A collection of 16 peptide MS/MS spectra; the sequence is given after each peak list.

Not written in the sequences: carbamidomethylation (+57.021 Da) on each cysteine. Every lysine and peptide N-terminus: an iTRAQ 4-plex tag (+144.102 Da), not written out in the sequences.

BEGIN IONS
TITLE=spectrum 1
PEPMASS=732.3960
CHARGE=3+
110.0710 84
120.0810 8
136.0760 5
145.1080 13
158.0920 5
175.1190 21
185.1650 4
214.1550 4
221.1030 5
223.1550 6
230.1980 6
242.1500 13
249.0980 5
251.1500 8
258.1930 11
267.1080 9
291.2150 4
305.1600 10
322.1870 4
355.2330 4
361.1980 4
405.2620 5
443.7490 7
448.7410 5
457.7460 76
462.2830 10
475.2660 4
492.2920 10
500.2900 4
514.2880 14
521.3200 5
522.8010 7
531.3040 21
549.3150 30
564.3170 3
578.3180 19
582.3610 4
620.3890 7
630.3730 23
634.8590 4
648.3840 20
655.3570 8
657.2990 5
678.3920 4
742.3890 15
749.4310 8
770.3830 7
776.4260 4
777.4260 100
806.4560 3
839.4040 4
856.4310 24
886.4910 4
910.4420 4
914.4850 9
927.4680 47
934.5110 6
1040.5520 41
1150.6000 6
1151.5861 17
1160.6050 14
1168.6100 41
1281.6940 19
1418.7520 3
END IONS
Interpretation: LFGSVEHLQLANSYGLFR
How sure: 99%
PTMs: only the fixed ones; Calculated mass: 2194.1657 Da; Error: +0.2 ppm; Intensity explained: 90%; Bonds covered: 16 of 17; Residues the ladder does not order: G15-L16
Labelled peaks: {"H immonium": 110.0710, "F immonium": 120.0810, "Y immonium": 136.0760, "tag ion": 145.1080, "y1-NH3": 158.0920, "y1": 175.1190, "LQ-CO internal": 214.1550, "HL-CO internal": 223.1550, "a1": 230.1980, "LQ internal": 242.1500, "EH-H2O internal": 249.0980, "HL internal": 251.1500, "b1": 258.1930, "EH internal": 267.1080, "y2-NH3": 305.1600, "y2": 322.1870, "LQL internal": 355.2330, "b2": 405.2620, "b7-H2O^2+": 448.7410, "b7^2+": 457.7460, "b3": 462.2830, "y4-NH3": 475.2660, "y4": 492.2920, "b8^2+": 514.2880, "a4": 521.3200, "b4-H2O": 531.3040, "b4": 549.3150, "b9^2+": 578.3180, "a5": 620.3890, "b5-H2O": 630.3730, "b10^2+": 634.8590, "b5": 648.3840, "y5": 655.3570, "y6": 742.3890, "a6": 749.4310, "b6": 777.4260, "y7-NH3": 839.4040, "y7": 856.4310, "a7": 886.4910, "y8-NH3": 910.4420, "b7": 914.4850, "y8": 927.4680, "y9": 1040.5520, "y10-H2O": 1150.6000, "y10-NH3": 1151.5861, "y10": 1168.6100, "y11": 1281.6940, "y12": 1418.7520}

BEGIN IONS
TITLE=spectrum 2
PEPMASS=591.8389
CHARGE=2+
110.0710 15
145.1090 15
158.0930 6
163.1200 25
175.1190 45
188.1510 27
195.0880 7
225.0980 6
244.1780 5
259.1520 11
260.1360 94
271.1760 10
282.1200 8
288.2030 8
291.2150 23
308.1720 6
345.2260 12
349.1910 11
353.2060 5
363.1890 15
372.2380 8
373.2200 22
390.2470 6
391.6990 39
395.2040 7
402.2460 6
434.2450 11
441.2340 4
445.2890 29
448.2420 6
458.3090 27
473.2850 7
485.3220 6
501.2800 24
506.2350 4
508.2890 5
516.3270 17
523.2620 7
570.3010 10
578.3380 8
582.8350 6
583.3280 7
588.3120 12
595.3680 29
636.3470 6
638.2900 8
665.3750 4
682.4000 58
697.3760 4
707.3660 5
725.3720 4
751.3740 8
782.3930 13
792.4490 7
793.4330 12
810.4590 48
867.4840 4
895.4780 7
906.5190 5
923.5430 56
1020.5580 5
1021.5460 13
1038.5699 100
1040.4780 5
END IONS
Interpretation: DIQSHGIIR
How sure: 99%
PTMs: only the fixed ones; Calculated mass: 1181.6639 Da; Error: -0.5 ppm; Intensity explained: 66%; Bonds covered: 8 of 8; Residues the ladder does not order: none
Labelled peaks: {"H immonium": 110.0710, "tag ion": 145.1090, "y1-NH3": 158.0930, "y1": 175.1190, "HG internal": 195.0880, "SH internal": 225.0980, "b1": 260.1360, "y2-NH3": 271.1760, "SHG internal": 282.1200, "y2": 288.2030, "HGI internal": 308.1720, "a2": 345.2260, "b5^2+": 363.1890, "b2": 373.2200, "b6^2+": 391.6990, "SHGI internal": 395.2040, "b7^2+": 448.2420, "y4": 458.3090, "a3": 473.2850, "b3": 501.2800, "b4-H2O": 570.3010, "y5-NH3": 578.3380, "prec-H2O^2+": 582.8350, "prec-NH3^2+": 583.3280, "b4": 588.3120, "y5": 595.3680, "y6-NH3": 665.3750, "y6": 682.4000, "a5": 697.3760, "b5-H2O": 707.3660, "b5": 725.3720, "b6": 782.3930, "y7-H2O": 792.4490, "y7-NH3": 793.4330, "y7": 810.4590, "a7": 867.4840, "b7": 895.4780, "y8-NH3": 906.5190, "y8": 923.5430}

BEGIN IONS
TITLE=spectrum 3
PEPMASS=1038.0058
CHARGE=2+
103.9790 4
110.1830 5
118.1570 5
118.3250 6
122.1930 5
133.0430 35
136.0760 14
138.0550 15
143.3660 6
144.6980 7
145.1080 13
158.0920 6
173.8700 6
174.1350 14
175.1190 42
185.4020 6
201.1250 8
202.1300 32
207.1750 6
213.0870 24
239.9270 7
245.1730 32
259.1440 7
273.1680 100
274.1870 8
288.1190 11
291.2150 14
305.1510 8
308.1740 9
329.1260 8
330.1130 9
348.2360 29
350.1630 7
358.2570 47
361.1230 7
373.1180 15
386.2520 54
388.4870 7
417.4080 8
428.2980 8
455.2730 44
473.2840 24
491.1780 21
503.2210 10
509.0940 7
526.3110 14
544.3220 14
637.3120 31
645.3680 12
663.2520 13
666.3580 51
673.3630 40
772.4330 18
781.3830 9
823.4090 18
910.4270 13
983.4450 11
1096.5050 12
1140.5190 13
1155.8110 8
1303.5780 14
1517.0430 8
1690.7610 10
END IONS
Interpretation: GAISAEVYTEEDAASYVR
How sure: 99%
PTMs: only the fixed ones; Calculated mass: 2073.9977 Da; Error: -0.3 ppm; Intensity explained: 61%; Bonds covered: 13 of 17; Residues the ladder does not order: T9-E10, A13-Y16
Labelled peaks: {"Y immonium": 136.0760, "tag ion": 145.1080, "y1-NH3": 158.0920, "a1": 174.1350, "y1": 175.1190, "IS internal": 201.1250, "b1": 202.1300, "a2": 245.1730, "b2": 273.1680, "y2": 274.1870, "SAE internal": 288.1190, "a3": 358.2570, "b3": 386.2520, "b4-H2O": 455.2730, "b4": 473.2840, "b5-H2O": 526.3110, "b5": 544.3220, "a6": 645.3680, "y6": 666.3580, "b6": 673.3630, "b7": 772.4330, "y7": 781.3830, "y8": 910.4270, "y10": 1140.5190, "y11": 1303.5780}

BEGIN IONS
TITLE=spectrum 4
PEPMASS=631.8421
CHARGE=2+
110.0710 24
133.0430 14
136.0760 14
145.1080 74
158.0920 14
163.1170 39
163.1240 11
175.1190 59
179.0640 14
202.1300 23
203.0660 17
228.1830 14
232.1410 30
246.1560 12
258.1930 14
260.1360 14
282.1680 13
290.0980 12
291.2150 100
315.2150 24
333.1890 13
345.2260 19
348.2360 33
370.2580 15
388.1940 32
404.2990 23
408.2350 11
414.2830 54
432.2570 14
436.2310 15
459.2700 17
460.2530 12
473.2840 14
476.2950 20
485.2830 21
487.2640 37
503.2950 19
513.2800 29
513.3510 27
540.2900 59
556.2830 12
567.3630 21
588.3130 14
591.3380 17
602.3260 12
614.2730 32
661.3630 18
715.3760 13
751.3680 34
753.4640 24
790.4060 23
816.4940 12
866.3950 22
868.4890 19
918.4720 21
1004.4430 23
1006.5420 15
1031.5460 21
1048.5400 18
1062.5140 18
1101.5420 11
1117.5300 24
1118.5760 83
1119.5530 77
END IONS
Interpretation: SLQEQLSSAR
How sure: 99%
PTMs: only the fixed ones; Calculated mass: 1261.6748 Da; Error: -4.1 ppm; Intensity explained: 21%; Bonds covered: 7 of 9; Residues the ladder does not order: Q5-S7
Labelled peaks: {"tag ion": 145.1080, "y1-NH3": 158.0920, "y1": 175.1190, "b1": 232.1410, "y2": 246.1560, "y3": 333.1890, "b2": 345.2260, "b3": 473.2840, "b4": 602.3260, "y6": 661.3630, "y7": 790.4060, "y8": 918.4720, "y9": 1031.5460}

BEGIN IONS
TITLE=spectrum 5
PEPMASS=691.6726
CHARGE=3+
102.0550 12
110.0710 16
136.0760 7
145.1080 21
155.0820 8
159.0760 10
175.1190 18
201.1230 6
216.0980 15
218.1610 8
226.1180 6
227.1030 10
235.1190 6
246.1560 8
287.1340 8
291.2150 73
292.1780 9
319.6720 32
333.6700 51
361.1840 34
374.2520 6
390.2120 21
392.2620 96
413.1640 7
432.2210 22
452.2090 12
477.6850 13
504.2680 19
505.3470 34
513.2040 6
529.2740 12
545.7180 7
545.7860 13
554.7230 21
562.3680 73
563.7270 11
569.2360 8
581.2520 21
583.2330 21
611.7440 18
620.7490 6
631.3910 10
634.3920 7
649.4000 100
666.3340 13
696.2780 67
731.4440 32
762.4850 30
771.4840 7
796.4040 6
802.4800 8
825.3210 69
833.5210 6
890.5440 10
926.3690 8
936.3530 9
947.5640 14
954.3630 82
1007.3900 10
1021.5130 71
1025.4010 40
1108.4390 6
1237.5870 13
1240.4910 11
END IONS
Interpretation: FCEDEEATGGALSGLTK
How sure: 99%
PTMs: only the fixed ones; Calculated mass: 2071.9976 Da; Error: -0.8 ppm; Intensity explained: 60%; Bonds covered: 16 of 16; Residues the ladder does not order: none
Labelled peaks: {"E immonium": 102.0550, "tag ion": 145.1080, "TG internal": 159.0760, "LS internal": 201.1230, "TGG internal": 216.0980, "ATGG internal": 287.1340, "y1": 291.2150, "b1": 292.1780, "y2-H2O": 374.2520, "y2": 392.2620, "b2": 452.2090, "y3": 505.3470, "y4": 562.3680, "b3": 581.2520, "y5-H2O": 631.3910, "y5": 649.4000, "b4": 696.2780, "y6": 762.4850, "b5": 825.3210, "y7": 833.5210, "y8": 890.5440, "a6": 926.3690, "b6-H2O": 936.3530, "y9": 947.5640, "b6": 954.3630, "b7-H2O": 1007.3900, "b7": 1025.4010, "b8-H2O": 1108.4390, "b10": 1240.4910}

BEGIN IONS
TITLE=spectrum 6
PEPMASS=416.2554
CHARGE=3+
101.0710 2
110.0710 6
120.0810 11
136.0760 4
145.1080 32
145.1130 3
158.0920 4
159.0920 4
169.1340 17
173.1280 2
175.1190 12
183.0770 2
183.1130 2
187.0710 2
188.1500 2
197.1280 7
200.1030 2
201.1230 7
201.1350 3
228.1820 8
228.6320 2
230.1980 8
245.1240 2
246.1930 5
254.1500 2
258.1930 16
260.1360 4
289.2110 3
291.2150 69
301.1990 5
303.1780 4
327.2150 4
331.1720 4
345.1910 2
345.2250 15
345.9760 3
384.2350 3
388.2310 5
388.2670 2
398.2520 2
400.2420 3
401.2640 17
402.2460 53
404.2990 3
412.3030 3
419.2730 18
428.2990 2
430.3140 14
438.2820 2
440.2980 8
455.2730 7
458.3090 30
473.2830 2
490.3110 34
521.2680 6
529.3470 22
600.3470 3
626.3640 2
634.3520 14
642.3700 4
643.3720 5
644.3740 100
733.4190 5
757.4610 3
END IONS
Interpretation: ISLADIAQK
How sure: 90%
PTMs: only the fixed ones; Calculated mass: 1245.7536 Da; Error: -7.4 ppm; Intensity explained: 71%; Bonds covered: 8 of 8; Residues the ladder does not order: none
Labelled peaks: {"Q immonium": 101.0710, "tag ion": 145.1080, "SL-CO internal": 173.1280, "SL-H2O internal": 183.1130, "AD internal": 187.0710, "AQ internal": 200.1030, "SL internal": 201.1230, "a1": 230.1980, "b1": 258.1930, "y1": 291.2150, "b2-H2O": 327.2150, "b2": 345.2250, "y2-H2O": 401.2640, "y2-NH3": 402.2460, "y2": 419.2730, "a3": 430.3140, "b3-H2O": 440.2980, "b3": 458.3090, "y3-NH3": 473.2830, "y3": 490.3110, "b4": 529.3470, "b5-H2O": 626.3640, "b5": 644.3740, "b6": 757.4610}

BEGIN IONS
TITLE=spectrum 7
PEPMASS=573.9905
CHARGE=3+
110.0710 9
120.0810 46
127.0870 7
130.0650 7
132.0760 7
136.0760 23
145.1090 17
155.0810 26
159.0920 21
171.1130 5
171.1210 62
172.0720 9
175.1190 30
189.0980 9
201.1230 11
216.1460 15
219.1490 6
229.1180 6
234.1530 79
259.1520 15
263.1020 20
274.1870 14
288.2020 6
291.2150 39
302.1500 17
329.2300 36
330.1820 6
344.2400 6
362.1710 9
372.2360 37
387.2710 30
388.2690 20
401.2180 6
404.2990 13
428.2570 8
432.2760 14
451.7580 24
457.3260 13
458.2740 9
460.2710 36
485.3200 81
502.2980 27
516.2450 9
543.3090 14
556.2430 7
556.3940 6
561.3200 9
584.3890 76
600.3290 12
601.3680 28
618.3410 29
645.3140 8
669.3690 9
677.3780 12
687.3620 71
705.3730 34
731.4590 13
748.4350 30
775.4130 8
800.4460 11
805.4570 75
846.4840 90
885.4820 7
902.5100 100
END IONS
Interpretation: ALMTGSLPGFVDVIR
How sure: 99%
PTMs: only the fixed ones; Calculated mass: 1718.9511 Da; Error: -0.8 ppm; Intensity explained: 52%; Bonds covered: 14 of 14; Residues the ladder does not order: none
Labelled peaks: {"F immonium": 120.0810, "PG-CO internal": 127.0870, "tag ion": 145.1090, "PG internal": 155.0810, "y1": 175.1190, "SL internal": 201.1230, "b1": 216.1460, "y2": 288.2020, "PGF internal": 302.1500, "b2": 329.2300, "FVD internal": 362.1710, "y3": 387.2710, "PGFV internal": 401.2180, "a3": 432.2760, "y8^2+": 451.7580, "b3": 460.2710, "y4": 502.2980, "PGFVD internal": 516.2450, "b4-H2O": 543.3090, "b4": 561.3200, "b5-H2O": 600.3290, "y5": 601.3680, "b5": 618.3410, "a6": 677.3780, "b6-H2O": 687.3620, "b6": 705.3730, "y6": 748.4350, "b7-H2O": 800.4460, "y7": 805.4570, "y8-NH3": 885.4820, "y8": 902.5100}

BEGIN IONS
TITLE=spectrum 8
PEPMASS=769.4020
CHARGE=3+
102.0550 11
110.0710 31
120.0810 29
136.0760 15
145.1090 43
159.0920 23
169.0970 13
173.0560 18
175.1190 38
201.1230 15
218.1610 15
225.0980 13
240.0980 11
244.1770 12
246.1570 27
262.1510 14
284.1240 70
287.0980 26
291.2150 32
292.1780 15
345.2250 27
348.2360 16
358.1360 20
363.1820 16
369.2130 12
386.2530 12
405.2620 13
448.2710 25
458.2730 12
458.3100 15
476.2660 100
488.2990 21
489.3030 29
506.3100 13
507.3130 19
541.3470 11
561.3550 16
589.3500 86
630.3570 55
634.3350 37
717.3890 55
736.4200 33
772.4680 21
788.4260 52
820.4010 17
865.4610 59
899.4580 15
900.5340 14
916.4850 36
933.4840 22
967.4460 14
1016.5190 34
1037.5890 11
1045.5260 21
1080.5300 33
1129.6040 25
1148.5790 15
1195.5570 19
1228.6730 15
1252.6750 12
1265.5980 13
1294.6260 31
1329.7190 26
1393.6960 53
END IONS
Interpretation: MSLIFEPADLEQASPATVSR
How sure: 99%
PTMs: only the fixed ones; Calculated mass: 2305.1746 Da; Error: +4.2 ppm; Intensity explained: 48%; Bonds covered: 13 of 19; Residues the ladder does not order: M1-S2, P7-D9, P15-V18
Labelled peaks: {"E immonium": 102.0550, "F immonium": 120.0810, "tag ion": 145.1090, "y1": 175.1190, "y2": 262.1510, "PAD internal": 284.1240, "b2": 363.1820, "PATV internal": 369.2130, "a3": 448.2710, "b3": 476.2660, "a4": 561.3550, "b4": 589.3500, "y6": 630.3570, "y7": 717.3890, "b5": 736.4200, "y8": 788.4260, "b6": 865.4610, "y9-NH3": 899.4580, "y9": 916.4850, "y10": 1045.5260, "b9": 1148.5790}

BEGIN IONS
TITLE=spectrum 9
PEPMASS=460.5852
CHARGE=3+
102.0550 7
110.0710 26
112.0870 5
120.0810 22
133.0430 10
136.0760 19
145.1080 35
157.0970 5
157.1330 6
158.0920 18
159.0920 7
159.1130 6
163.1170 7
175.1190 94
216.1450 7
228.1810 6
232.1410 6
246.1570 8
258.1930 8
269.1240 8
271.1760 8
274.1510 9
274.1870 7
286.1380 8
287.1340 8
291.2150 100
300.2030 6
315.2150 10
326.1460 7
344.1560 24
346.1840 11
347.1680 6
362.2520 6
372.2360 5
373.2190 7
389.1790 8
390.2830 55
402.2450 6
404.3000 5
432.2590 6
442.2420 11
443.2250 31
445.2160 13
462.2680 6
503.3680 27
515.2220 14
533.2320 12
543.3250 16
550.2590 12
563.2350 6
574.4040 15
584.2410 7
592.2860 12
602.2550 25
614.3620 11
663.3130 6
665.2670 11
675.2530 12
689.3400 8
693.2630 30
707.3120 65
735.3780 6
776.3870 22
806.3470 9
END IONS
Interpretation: EDGSCLALVK
How sure: 99%
PTMs: only the fixed ones; Calculated mass: 1378.7370 Da; Error: -2.3 ppm; Intensity explained: 37%; Bonds covered: 8 of 9; Residues the ladder does not order: G3-S4
Labelled peaks: {"E immonium": 102.0550, "C(cam) immonium": 133.0430, "tag ion": 145.1080, "a1": 246.1570, "b1": 274.1510, "y1-NH3": 274.1870, "y1": 291.2150, "b2": 389.1790, "y2": 390.2830, "y3": 503.3680, "b4-H2O": 515.2220, "b4": 533.2320, "y4": 574.4040, "a5": 665.2670, "b5-H2O": 675.2530, "b5": 693.2630, "b6": 806.3470}

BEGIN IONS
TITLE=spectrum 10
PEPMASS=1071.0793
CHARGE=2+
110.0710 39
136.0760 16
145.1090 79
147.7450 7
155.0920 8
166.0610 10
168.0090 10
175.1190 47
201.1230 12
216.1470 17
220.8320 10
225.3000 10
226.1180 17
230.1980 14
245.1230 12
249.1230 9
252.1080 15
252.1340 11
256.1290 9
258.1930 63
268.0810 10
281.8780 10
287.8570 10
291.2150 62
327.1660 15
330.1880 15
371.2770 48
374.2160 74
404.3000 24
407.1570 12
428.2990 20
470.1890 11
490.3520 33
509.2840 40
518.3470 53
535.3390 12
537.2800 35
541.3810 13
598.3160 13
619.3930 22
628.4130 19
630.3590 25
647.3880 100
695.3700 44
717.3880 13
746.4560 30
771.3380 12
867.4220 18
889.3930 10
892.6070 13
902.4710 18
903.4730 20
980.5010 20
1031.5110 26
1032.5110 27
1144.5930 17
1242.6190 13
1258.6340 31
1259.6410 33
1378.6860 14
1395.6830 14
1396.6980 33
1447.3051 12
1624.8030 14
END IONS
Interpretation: LLFEVHNIENASPATVSR
How sure: 99%
PTMs: only the fixed ones; Calculated mass: 2140.1399 Da; Error: +2.0 ppm; Intensity explained: 51%; Bonds covered: 12 of 17; Residues the ladder does not order: N10-A11, P13-S17
Labelled peaks: {"H immonium": 110.0710, "tag ion": 145.1090, "y1": 175.1190, "a1": 230.1980, "y2-NH3": 245.1230, "ASP internal": 256.1290, "b1": 258.1930, "ASPA internal": 327.1660, "b2": 371.2770, "a3": 490.3520, "b3": 518.3470, "a4": 619.3930, "y6": 630.3590, "b4": 647.3880, "y7": 717.3880, "b5": 746.4560, "y9": 902.4710, "y9 isotope": 903.4730, "y10": 1031.5110, "y10 isotope": 1032.5110, "y11": 1144.5930, "y12": 1258.6340, "y12 isotope": 1259.6410}

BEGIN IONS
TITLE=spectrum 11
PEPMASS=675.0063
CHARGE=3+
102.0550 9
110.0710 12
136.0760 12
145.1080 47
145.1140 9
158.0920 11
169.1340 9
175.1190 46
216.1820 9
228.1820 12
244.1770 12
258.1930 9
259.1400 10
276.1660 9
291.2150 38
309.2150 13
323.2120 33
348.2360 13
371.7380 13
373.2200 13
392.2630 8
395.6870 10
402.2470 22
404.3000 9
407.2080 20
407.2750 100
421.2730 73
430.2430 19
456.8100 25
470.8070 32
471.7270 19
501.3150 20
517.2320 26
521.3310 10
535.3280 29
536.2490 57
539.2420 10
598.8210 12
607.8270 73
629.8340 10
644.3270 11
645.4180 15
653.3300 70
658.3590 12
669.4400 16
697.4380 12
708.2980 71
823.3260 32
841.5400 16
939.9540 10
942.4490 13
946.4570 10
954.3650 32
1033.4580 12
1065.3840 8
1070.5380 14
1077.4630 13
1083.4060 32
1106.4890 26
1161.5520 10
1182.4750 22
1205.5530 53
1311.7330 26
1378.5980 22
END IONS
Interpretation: VEKPVVEMDGDEMTR
How sure: 99%
PTMs: only the fixed ones; Calculated mass: 2022.0005 Da; Error: -1.7 ppm; Intensity explained: 47%; Bonds covered: 13 of 14; Residues the ladder does not order: G10-D11
Labelled peaks: {"E immonium": 102.0550, "tag ion": 145.1080, "y1-NH3": 158.0920, "y1": 175.1190, "a1": 216.1820, "b1": 244.1770, "y2-NH3": 259.1400, "y2": 276.1660, "b3^2+": 323.2120, "b4^2+": 371.7380, "b2": 373.2200, "EK internal": 402.2470, "y3": 407.2080, "b5^2+": 421.2730, "b6^2+": 470.8070, "b7^2+": 535.3280, "y4": 536.2490, "b3": 645.4180, "b9^2+": 658.3590, "y6": 708.2980, "y7": 823.3260, "b5": 841.5400, "y8": 954.3650, "y9": 1083.4060, "y10": 1182.4750, "y12": 1378.5980}

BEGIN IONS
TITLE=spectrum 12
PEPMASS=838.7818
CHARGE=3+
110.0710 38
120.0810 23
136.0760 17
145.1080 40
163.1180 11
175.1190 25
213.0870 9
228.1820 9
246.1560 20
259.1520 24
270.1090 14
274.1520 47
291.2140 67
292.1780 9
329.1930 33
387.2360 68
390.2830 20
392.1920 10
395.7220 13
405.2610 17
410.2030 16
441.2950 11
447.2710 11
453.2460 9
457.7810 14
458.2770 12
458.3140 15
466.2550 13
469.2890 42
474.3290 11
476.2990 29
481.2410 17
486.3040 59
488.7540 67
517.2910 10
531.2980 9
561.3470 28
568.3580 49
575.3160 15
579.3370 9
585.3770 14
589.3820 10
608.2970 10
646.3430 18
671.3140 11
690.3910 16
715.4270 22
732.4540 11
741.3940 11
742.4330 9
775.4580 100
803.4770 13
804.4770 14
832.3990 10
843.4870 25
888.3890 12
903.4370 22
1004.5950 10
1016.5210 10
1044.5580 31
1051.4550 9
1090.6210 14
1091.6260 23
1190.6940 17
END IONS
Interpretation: NPIVFQPPSQAFPGDPVLHPGR
How sure: 99%
PTMs: only the fixed ones; Calculated mass: 2513.3301 Da; Error: -2.6 ppm; Intensity explained: 39%; Bonds covered: 11 of 21; Residues the ladder does not order: P2-I3, P7-F12, P13-D15, P16-V17, P20-G21
Labelled peaks: {"H immonium": 110.0710, "F immonium": 120.0810, "tag ion": 145.1080, "y1": 175.1190, "b1": 259.1520, "PGD internal": 270.1090, "y3": 329.1930, "QPPS internal": 410.2030, "a3": 441.2950, "PVLH internal": 447.2710, "y4": 466.2550, "b3": 469.2890, "PPSQA internal": 481.2410, "b4": 568.3580, "y5": 579.3370, "b5": 715.4270, "y7": 775.4580, "b6": 843.4870, "y10": 1044.5580}

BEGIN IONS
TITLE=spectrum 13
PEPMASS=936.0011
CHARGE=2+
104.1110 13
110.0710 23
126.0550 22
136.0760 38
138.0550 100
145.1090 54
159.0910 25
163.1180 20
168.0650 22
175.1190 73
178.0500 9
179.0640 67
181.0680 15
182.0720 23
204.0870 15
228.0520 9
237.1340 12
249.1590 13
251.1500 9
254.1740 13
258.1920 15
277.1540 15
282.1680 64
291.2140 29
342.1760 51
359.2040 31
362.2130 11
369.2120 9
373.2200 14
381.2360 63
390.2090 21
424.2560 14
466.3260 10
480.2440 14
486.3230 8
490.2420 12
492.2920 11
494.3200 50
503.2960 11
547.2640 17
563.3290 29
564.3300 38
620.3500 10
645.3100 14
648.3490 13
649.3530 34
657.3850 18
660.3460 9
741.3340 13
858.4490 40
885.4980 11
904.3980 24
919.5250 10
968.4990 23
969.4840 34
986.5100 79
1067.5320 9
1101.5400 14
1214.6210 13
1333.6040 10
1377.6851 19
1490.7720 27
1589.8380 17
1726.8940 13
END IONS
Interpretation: HVIYIDQPTLGMPSR
How sure: 99%
PTMs: only the fixed ones; Calculated mass: 1869.9893 Da; Error: -0.9 ppm; Intensity explained: 54%; Bonds covered: 12 of 14; Residues the ladder does not order: P8-T9, P13-S14
Labelled peaks: {"H immonium": 110.0710, "Y immonium": 136.0760, "tag ion": 145.1090, "y1": 175.1190, "IY-CO internal": 249.1590, "a1": 254.1740, "IY internal": 277.1540, "b1": 282.1680, "y3-NH3": 342.1760, "y3": 359.2040, "PTLG internal": 369.2120, "b2": 381.2360, "a3": 466.3260, "y4": 490.2420, "b3": 494.3200, "y5": 547.2640, "b4": 657.3850, "y6": 660.3460, "y8": 858.4490, "b6": 885.4980, "y9-H2O": 968.4990, "y9-NH3": 969.4840, "y9": 986.5100, "y10": 1101.5400, "y11": 1214.6210, "y12": 1377.6851, "y13": 1490.7720, "y14": 1589.8380}

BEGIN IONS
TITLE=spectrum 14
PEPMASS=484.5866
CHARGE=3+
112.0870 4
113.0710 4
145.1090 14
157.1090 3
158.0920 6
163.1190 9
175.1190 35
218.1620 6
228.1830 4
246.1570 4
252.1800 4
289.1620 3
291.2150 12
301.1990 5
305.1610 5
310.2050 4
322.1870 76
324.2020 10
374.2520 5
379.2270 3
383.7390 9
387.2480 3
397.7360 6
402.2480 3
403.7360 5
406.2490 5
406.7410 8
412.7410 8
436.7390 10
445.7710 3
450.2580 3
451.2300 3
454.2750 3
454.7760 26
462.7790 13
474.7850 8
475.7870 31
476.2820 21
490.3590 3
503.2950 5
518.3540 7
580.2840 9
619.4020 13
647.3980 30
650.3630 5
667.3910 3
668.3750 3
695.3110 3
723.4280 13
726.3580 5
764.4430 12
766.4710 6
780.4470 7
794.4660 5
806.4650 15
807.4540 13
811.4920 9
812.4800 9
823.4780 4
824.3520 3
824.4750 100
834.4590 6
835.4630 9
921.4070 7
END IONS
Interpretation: NKPEDYQGGR
How sure: 90%
PTMs: only the fixed ones; Calculated mass: 1450.7408 Da; Error: -2.0 ppm; Intensity explained: 15%; Bonds covered: 6 of 9; Residues the ladder does not order: N1-K2, Y6-Q7
Labelled peaks: {"R-NH3 immonium": 112.0870, "tag ion": 145.1090, "y1-H2O": 157.1090, "y1-NH3": 158.0920, "y1": 175.1190, "y3": 289.1620, "b4^2+": 379.2270, "b5^2+": 436.7390, "y5": 580.2840, "y6": 695.3110, "y7": 824.3520, "y8": 921.4070}

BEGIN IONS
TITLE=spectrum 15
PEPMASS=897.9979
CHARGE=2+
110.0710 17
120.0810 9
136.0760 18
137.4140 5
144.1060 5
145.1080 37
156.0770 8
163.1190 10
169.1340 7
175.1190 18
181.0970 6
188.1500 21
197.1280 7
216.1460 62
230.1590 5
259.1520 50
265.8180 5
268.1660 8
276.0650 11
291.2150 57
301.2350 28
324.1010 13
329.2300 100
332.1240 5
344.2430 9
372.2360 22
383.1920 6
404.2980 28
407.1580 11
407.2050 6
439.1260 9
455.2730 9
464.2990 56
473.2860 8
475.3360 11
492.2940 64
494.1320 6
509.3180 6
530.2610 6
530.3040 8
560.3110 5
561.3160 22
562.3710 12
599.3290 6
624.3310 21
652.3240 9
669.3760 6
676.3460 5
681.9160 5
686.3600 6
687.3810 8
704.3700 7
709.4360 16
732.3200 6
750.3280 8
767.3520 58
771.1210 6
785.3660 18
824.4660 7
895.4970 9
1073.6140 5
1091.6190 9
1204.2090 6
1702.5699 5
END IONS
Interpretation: NITGSSPVADFSAIK
How sure: 99%
PTMs: only the fixed ones; Calculated mass: 1793.9767 Da; Error: +2.5 ppm; Intensity explained: 33%; Bonds covered: 12 of 14; Residues the ladder does not order: P7-V8
Labelled peaks: {"F immonium": 120.0810, "tag ion": 145.1080, "b1": 259.1520, "PVA internal": 268.1660, "y1": 291.2150, "a2": 344.2430, "b2": 372.2360, "PVAD internal": 383.1920, "y2": 404.2980, "b3-H2O": 455.2730, "b3": 473.2860, "y3": 475.3360, "PVADF internal": 530.2610, "b4": 530.3040, "y4": 562.3710, "b5-H2O": 599.3290, "b6-H2O": 686.3600, "b6": 704.3700, "y5": 709.4360, "y6": 824.4660, "y7": 895.4970, "y9-H2O": 1073.6140, "y9": 1091.6190}

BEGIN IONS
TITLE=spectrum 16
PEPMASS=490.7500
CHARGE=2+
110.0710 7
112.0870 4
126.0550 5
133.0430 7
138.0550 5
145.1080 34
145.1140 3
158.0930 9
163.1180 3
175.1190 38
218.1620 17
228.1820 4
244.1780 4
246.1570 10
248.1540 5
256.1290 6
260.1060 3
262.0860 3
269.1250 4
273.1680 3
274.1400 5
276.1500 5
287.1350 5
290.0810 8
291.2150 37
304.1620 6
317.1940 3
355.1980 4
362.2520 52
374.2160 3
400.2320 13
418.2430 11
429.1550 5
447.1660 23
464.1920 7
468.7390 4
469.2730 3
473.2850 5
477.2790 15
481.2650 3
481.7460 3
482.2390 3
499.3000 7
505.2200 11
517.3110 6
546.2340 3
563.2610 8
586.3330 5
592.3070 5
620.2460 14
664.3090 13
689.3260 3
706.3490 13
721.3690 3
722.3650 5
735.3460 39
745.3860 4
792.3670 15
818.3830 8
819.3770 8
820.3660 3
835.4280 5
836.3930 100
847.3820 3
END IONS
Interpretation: TATVCER
How sure: 99%
PTMs: only the fixed ones; Calculated mass: 979.4879 Da; Error: -2.5 ppm; Intensity explained: 40%; Bonds covered: 6 of 6; Residues the ladder does not order: none
Labelled peaks: {"R-NH3 immonium": 112.0870, "C(cam) immonium": 133.0430, "tag ion": 145.1080, "y1-NH3": 158.0930, "y1": 175.1190, "a1": 218.1620, "b1": 246.1570, "y2-NH3": 287.1350, "y2": 304.1620, "b2": 317.1940, "b3-H2O": 400.2320, "b3": 418.2430, "y3-NH3": 447.1660, "y3": 464.1920, "prec-H2O^2+": 481.7460, "prec-NH3^2+": 482.2390, "b4-H2O": 499.3000, "b4": 517.3110, "y4-NH3": 546.2340, "y4": 563.2610, "y5": 664.3090, "y6": 735.3460}

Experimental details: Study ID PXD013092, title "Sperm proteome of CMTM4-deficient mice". Species sampled: Mus musculus. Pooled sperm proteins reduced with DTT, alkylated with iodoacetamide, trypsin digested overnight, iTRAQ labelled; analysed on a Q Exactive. Sample conditions: material: sperm; itraq mix: Cmtm4 knockout and wild type. Digestion enzyme: trypsin. Data were collected on Q Exactive.